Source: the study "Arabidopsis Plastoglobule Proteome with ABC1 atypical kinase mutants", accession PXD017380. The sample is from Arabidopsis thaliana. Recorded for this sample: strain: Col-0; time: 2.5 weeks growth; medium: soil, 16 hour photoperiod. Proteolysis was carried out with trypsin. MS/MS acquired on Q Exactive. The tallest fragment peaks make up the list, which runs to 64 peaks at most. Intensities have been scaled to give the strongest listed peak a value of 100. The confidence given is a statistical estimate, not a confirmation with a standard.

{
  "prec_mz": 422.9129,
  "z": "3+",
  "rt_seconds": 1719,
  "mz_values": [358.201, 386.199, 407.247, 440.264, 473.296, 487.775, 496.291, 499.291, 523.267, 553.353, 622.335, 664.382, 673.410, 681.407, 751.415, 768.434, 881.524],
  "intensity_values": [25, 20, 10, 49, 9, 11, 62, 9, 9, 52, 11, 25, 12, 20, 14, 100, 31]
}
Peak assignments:
768.434: y7
496.291: y9-18(2+)
553.353: y5
440.264: y4
881.524: y8
664.382: y6-17
386.199: b4
681.407: y6
751.415: y7-17
499.291: b5
Proposed peptide: SGIQISQLGHVK
Conf.: 90%
Molecular formula: C55H95N17O17 | Calculated monoisotopic mass: 1265.7092 Da | Mass error: +6.1 ppm | Matched intensity: 81% | Cleavages seen: 5 of 11 | Measured neutral mass: 1265.717 Da | Specificity: one end was not made by the enzyme | Order not fixed by the main ion series: S1-Q4, G9-K12